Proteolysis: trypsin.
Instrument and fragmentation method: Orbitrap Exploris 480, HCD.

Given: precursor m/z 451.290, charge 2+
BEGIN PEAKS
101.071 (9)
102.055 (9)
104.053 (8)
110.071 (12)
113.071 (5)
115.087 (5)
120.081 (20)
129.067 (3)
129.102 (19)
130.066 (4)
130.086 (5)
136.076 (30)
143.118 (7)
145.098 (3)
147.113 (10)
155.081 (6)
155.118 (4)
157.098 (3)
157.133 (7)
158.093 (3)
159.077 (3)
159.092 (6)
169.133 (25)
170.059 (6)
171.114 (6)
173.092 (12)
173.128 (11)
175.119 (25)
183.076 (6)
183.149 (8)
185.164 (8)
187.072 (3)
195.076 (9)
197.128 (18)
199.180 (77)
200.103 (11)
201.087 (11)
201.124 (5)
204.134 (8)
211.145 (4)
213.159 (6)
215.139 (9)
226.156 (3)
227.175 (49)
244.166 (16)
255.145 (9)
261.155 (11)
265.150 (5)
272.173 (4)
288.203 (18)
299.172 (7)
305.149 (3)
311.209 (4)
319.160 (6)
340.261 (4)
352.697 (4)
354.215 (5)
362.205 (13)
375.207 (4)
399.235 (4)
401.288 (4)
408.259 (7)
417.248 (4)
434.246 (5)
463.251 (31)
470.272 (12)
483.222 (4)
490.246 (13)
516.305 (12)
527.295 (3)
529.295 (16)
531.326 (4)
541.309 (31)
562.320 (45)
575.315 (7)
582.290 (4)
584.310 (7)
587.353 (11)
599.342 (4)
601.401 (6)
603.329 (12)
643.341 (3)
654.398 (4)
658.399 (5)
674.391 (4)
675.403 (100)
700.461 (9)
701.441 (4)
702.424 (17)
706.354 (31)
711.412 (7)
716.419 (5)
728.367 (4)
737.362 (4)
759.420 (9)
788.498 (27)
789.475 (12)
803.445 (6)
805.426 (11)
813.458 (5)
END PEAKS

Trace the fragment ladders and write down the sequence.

Precursor neutral mass is 900.565 Da (m/z 451.290, charge state 2+).

y ladder as read from the C-terminus, with water plus a proton (19.018) as the base:
y1 147.113: +128.095 = K
y2 204.134: +57.021 = G
y3 261.155: +57.021 = G
y4 362.205: +101.050 = T
y5 463.251: +101.046 = T
y6 562.320: +99.069 = V
y7 675.403: +113.083 = L/I
From the final y ion to the full peptide (MH+): 226.17 = possibly L/I + L/I

b series read N-terminus first; origin at a proton (1.007):
b2 227.175: +226.168 = possibly L/I + L/I
b3 340.261: +113.086 = L/I

Reading, N- to C-terminus: <gap 226.168>LVTTGGK (unresolved stretches are given as masses). I and L are not distinguished.

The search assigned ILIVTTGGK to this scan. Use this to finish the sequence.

IL accounts for the 226.168 gap (calc. 226.168).
Whole peptide: calculated 900.564 Da, measured 900.565.

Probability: 99%
Peaks accounted for: 675.403 = y7 | 199.180 = a2 | 227.175 = b2 | 562.320 = y6 | 463.251 = y5 | 129.102 = y1-H2O | 362.205 = y4 | 173.092 = y4-NH3 2+ | 261.155 = y3 | 147.113 = y1 | 204.134 = y2 | 130.086 = y1-NH3 | 340.261 = b3